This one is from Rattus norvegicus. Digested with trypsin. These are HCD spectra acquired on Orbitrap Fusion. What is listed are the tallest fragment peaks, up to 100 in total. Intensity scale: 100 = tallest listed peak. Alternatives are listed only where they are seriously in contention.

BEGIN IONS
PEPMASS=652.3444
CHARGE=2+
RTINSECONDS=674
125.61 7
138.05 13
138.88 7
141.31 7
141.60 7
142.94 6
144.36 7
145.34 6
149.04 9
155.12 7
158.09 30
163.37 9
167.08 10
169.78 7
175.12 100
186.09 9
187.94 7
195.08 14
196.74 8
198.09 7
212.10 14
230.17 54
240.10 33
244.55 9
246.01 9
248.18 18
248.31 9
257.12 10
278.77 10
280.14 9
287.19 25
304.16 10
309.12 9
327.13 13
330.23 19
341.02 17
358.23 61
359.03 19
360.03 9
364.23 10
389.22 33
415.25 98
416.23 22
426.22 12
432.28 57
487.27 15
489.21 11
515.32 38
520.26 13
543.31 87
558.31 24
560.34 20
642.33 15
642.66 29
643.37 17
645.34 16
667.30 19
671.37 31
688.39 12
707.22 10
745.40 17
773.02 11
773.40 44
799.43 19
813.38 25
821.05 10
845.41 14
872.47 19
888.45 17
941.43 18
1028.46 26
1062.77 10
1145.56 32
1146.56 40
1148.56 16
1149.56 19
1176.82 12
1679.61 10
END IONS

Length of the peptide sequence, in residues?
10 residues in total.

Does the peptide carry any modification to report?
Yes; a TMT 6/10/11-plex tag on the N-terminus.

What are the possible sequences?
1. (tmt)-GEAASQVQER, confident

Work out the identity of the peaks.
mz,ion
175.12,y1
304.16,y2
888.45,y8
287.19,b1
416.23,b2
487.27,b3
558.31,b4
645.34,b5
773.40,b6
872.47,b7
158.09,y1-NH3
642.33,y5-NH3
745.40,a6
230.17,whole tag
Apparently also in the isolation window: (tmt)-GAGQQQSQEM(ox)M(ox)EVDR/3 at m/z 652.30, with b2 358.23, y3 389.22, b3 415.25, b4 543.31, b5 671.37, b6 799.43